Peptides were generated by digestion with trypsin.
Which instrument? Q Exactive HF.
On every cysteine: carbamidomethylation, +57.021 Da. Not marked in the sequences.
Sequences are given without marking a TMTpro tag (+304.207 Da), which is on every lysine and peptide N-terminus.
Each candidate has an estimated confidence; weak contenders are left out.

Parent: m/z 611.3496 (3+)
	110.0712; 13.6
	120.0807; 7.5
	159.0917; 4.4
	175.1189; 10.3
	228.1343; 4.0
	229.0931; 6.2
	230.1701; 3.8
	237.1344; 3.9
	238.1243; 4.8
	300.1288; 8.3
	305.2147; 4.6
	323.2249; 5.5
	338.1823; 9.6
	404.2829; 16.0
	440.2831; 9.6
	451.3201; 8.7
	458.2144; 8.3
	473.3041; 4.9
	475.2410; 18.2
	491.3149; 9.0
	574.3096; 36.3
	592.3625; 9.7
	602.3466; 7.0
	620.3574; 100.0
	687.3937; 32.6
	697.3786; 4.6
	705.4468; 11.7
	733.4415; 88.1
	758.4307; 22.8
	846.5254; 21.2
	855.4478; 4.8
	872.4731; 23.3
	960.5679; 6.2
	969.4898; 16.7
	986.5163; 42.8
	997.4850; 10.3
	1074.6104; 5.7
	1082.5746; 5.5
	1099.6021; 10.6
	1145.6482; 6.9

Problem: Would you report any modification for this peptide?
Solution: None.

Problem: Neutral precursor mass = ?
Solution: Take the m/z, subtract 1.00728, multiply what remains by 3, and you get 1831.027 Da.

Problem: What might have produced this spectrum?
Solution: VSEIINNAIVHYR
Est. probability: 0.99
Next best: none found

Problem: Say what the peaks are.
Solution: 110.0712 (imm. H), 175.1189 (y1), 228.1343 (internal IN), 229.0931 (internal NN), 237.1344 (internal VH), 238.1243 (y3²⁺), 300.1288 (internal NNA), 305.2147 (intact tag), 338.1823 (y2), 404.2829 (b1), 458.2144 (y3-NH3), 473.3041 (b2-H2O), 475.2410 (y3), 491.3149 (b2), 574.3096 (y4), 592.3625 (a3), 602.3466 (b3-H2O), 620.3574 (b3), 687.3937 (y5), 705.4468 (a4), 733.4415 (b4), 758.4307 (y6), 846.5254 (b5), 855.4478 (y7-NH3), 872.4731 (y7), 960.5679 (b6), 969.4898 (y8-NH3), 986.5163 (y8), 1074.6104 (b7), 1082.5746 (y9-NH3), 1099.6021 (y9), 1145.6482 (b8)